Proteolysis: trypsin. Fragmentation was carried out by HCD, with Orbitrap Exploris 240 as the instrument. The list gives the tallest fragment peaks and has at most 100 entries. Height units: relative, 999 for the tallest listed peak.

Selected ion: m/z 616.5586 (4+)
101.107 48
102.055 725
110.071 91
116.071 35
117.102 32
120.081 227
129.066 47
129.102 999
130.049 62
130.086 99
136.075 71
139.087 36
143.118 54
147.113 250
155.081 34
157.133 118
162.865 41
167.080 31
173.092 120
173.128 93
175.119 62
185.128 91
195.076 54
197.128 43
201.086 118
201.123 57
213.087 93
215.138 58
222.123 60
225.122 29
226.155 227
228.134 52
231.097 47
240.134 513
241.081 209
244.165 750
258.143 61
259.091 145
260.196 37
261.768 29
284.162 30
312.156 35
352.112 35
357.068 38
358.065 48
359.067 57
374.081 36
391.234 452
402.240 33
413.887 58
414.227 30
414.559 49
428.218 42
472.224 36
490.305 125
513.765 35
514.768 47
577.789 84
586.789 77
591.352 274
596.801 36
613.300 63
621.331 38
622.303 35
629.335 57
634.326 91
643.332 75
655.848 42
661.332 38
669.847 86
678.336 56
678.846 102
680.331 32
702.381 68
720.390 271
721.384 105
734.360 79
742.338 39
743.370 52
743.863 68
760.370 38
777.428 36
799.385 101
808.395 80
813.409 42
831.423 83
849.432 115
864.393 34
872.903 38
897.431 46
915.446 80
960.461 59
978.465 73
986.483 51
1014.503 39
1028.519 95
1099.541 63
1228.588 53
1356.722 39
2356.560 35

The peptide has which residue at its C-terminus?
K, lysine.

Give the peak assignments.
mz,ion
147.113,y1
244.165,y2
391.234,y3
490.305,y4
591.352,y5
720.390,y6
849.432,y7
978.465,y8
258.143,b2
586.789,b10^2
643.332,b11^2
1356.722,b12
678.846,b12^2
743.370,b13^2
129.102,y1-H2O
130.086,y1-NH3
226.155,y2-H2O
702.381,y6-H2O
831.423,y7-H2O
960.461,y8-H2O
240.134,b2-H2O
513.765,b9-NH3^2
577.789,b10-H2O^2
634.326,b11-H2O^2
669.847,b12-H2O^2
734.360,b13-H2O^2
799.385,b14-NH3^2
102.055,a1
157.133,int IA-CO
173.092,int AE-CO
173.128,int TV-CO
185.128,int IA
201.086,int AE
201.123,int TV
213.087,int TE-H2O
231.097,int TE
241.081,int EE-H2O
259.091,int EE
101.107,imm(K)
120.081,imm(F)

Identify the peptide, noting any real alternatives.
EKPKSDKTEEIAEEEETVFPK 0.99